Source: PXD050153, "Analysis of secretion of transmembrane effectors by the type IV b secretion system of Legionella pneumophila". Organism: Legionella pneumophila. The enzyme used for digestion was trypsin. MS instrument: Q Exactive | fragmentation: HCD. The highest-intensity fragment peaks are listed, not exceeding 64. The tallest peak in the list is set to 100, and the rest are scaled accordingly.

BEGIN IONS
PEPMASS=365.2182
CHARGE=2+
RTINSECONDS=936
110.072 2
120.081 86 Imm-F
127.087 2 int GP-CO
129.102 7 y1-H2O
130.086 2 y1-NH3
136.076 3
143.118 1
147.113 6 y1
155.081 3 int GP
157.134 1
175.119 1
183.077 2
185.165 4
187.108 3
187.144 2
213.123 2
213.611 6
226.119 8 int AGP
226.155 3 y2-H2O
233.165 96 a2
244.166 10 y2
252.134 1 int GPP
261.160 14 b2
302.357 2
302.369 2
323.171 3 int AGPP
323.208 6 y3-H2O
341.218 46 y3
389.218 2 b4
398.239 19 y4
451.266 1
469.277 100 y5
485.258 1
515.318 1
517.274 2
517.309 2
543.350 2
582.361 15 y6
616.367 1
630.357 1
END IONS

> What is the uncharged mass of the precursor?
728.422 Da, the result of (m/z minus 1.00728) times 2.

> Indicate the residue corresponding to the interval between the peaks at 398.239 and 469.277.
The gap amounts to 71.038; the matching residue is alanine (A) at residue mass 71.037.

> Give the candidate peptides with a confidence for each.
- FIAGPPK (prob. 99%)

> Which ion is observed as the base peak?
m/z 469.277, ion y5, the last 5 residues (AGPPK), charge 1+.

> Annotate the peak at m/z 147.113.
The signal at m/z 147.113 is annotated y1: the last residue (K), charge 1+.

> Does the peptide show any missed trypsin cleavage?
None.

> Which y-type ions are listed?
y1, y2, y3, y4, y5 and y6.